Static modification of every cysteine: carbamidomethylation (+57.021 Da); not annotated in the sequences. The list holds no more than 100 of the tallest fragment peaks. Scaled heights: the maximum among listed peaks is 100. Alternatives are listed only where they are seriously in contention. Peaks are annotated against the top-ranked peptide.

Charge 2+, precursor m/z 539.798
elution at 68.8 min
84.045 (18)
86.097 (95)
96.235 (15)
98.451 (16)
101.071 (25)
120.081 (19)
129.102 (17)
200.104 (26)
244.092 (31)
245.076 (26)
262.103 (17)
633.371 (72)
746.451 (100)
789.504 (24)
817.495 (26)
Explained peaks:
y2 262.103
b5 633.371
b6 746.451
b7 817.495
y2-H2O 244.092
y2-NH3 245.076
AQ internal 200.104
immonium Q-NH3 84.045
immonium L/I 86.097
immonium Q 101.071
Sequence: RLYSILAQD
Est. probability: 0.90
Calculated monoisotopic mass: 1077.5819 Da | Matched intensity: 83% | Bonds covered: 3 of 8 | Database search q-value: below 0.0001 | Precursor neutral mass: 1077.581 Da | Residues the ladder does not order: R1-I5, Q8-D9

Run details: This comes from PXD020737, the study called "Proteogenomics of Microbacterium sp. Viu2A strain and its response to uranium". The sample was obtained from Microbacterium sp. Conditions of this sample: strain: Viu2A. The digestion used trypsin. Mass spectrometer used: Q Exactive HF.